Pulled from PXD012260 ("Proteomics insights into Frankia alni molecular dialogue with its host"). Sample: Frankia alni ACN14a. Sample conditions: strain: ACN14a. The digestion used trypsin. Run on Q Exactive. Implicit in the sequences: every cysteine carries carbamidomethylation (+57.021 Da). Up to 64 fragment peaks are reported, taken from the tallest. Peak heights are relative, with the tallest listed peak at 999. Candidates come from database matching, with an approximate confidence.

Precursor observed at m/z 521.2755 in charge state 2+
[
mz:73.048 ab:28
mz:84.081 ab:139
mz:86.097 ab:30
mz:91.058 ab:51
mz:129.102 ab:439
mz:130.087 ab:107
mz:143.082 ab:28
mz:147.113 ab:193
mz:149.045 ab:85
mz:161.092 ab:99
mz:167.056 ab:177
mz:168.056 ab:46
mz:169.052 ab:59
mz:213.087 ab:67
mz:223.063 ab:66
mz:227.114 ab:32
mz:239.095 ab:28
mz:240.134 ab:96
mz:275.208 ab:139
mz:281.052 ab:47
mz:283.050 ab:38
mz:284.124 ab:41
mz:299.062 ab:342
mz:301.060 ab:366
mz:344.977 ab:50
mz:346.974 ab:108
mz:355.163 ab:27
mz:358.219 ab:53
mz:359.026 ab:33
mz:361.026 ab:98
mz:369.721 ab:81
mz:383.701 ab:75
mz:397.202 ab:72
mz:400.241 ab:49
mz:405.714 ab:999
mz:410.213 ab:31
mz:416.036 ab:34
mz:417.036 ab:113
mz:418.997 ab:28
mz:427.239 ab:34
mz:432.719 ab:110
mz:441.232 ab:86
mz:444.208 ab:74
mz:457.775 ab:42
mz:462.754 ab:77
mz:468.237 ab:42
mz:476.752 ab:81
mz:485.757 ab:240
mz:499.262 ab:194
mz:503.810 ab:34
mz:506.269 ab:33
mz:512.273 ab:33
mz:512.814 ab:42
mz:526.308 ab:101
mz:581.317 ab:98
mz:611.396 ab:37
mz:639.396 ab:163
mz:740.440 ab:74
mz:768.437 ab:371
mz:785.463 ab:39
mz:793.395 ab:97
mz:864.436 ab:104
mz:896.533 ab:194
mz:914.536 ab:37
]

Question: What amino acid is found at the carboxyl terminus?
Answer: The residue is alanine (A).

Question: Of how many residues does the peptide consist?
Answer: Number of residues: 10.

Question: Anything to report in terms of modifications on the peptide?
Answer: No, there is none to report.

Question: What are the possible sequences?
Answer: SRRPTPDAAA
Reliability: high

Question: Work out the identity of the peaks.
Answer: y2-H2O 143.08, y2 161.09, b2-NH3 227.11, internal PDA 284.12, internal PDAA 355.16, b7-NH3^2 397.20, b3 400.24, b7^2 405.71, b8-NH3^2 432.72, b8^2 441.23, y5 444.21, b9-NH3^2 468.24, b9^2 476.75, p-H2O^2 512.27, b5-NH3 581.32, b7-NH3 793.40, b8-NH3 864.44
Further peaks fit a co-eluting peptide: GRNVVLEKK/2 at m/z 521.82, with y1 147.11, y2 275.21, b4 427.24, b5 526.31, b6 639.40, b7 768.44, b8 896.53